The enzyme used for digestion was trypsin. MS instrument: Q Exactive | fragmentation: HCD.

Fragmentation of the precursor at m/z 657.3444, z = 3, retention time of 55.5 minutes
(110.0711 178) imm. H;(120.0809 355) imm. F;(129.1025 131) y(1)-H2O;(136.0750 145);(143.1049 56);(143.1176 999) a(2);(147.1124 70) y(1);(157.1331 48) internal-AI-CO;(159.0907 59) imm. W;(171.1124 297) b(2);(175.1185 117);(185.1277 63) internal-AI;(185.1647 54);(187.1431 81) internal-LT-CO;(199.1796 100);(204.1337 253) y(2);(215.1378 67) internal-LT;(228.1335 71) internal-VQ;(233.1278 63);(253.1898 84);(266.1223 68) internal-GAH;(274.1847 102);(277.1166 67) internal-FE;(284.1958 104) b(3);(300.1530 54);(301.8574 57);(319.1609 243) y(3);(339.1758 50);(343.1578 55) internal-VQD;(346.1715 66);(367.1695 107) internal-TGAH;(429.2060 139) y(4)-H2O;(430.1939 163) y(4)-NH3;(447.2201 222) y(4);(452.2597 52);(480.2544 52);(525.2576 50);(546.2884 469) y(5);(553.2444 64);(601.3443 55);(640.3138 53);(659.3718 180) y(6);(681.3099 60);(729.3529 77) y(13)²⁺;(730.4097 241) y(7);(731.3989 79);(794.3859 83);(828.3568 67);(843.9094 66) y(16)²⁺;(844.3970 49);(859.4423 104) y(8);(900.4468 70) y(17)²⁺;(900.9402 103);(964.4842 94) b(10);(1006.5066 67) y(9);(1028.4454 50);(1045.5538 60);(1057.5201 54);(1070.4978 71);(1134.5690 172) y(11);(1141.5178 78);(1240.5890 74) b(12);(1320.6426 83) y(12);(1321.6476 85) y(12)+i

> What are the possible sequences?
GILTGAHWGAFEAIVQDGK [99%]

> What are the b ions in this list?
b2, b3, b10 and b12.